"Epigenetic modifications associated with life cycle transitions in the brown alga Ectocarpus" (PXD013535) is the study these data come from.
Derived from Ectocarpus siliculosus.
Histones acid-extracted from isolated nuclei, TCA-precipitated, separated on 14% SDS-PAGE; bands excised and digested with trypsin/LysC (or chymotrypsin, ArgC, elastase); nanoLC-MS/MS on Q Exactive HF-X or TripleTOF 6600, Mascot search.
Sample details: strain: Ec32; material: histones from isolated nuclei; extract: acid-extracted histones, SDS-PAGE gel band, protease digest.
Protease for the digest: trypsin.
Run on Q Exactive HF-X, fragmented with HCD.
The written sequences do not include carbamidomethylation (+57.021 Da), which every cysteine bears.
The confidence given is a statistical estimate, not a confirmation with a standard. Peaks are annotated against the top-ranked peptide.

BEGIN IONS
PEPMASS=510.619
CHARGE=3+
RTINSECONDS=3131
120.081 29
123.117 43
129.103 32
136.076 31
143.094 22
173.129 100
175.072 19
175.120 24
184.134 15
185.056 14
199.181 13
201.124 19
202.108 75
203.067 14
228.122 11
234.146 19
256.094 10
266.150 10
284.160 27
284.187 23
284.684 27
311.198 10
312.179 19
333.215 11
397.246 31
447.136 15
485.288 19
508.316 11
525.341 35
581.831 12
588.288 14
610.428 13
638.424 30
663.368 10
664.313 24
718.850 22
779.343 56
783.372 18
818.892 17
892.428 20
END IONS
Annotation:
ion	m/z
y2 +SK	234.146
y3 +V	333.215
y6 +SDE	664.313
y7 +D	779.343
y8 +I	892.428
b5	525.341
b6 +L	638.424
y1-H2O	129.103
b5-NH3	508.316
a6	610.428
internal-PSV-H2O	266.150
internal-PSV	284.160
internal-LPSV	397.246
internal-DSDE	447.136
Leading candidate: KLPSVLIDSDEVSK (fairly high)
Modified residues: none
Theoretical neutral mass: 1528.8348 Da
Intensity explained: 35%
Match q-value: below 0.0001